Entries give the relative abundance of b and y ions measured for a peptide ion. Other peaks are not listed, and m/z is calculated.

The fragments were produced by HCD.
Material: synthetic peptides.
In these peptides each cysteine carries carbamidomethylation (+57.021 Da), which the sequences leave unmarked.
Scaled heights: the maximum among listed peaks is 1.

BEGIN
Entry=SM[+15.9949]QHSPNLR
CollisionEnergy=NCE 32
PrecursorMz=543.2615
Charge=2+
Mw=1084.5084
mass/charge  INTENSITY  Annotation
175.119  0.23  y1
235.075  0.30  b2
342.642  0.05  b6²⁺
362.198  0.25  y6²⁺
363.133  0.10  b3
426.228  0.10  y7²⁺
499.299  0.71  y4
499.745  0.12  y8²⁺
500.192  0.08  b4
586.331  1.00  y5
587.224  0.14  b5
684.277  0.06  b6
723.390  0.79  y6
798.320  0.04  b7
851.448  0.46  y7
911.404  0.03  b8
END

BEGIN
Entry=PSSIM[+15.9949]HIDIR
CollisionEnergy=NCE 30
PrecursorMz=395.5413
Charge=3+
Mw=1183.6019
mass/charge  INTENSITY  Annotation
175.119  0.12  y1
185.092  0.07  b2
272.124  0.03  b3
288.203  1.00  y2
327.190  0.08  y5²⁺
335.155  0.04  b6²⁺
385.208  0.03  b4
400.708  0.09  y6²⁺
403.230  0.23  y3
449.210  0.06  b8²⁺
457.250  0.05  y7²⁺
500.766  0.05  y8²⁺
516.314  0.20  y4
544.282  0.14  y9²⁺
653.373  0.21  y5
END

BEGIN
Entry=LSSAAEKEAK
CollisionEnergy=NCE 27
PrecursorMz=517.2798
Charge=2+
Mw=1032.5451
mass/charge  INTENSITY  Annotation
147.113  0.12  y1
201.123  0.21  b2
218.150  0.66  y2
417.222  1.00  y8²⁺
460.738  0.83  y9²⁺
475.287  0.12  y4
604.330  0.13  y5
675.367  0.66  y6
746.404  0.16  y7
816.410  0.42  b8
833.436  0.96  y8
920.468  0.24  y9
END

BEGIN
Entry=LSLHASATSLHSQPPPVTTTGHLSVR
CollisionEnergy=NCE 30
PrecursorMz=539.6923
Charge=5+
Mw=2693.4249
mass/charge  INTENSITY  Annotation
175.119  0.06  y1
201.123  0.07  b2
306.185  0.05  y5²⁺
361.219  0.04  y3
385.219  0.07  y7²⁺
435.743  0.15  y8²⁺
454.589  0.14  y13³⁺
474.303  0.05  y4
486.267  0.43  y9²⁺
535.801  0.08  y10²⁺
575.309  0.06  b17³⁺
584.328  0.33  y11²⁺
603.317  0.13  b12²⁺
632.854  0.17  y12²⁺
667.347  1.00  b13²⁺
681.380  0.18  y13²⁺
715.873  0.19  b14²⁺
769.432  0.17  y7
868.452  0.05  b9
870.479  0.13  y8
971.527  0.20  y9
END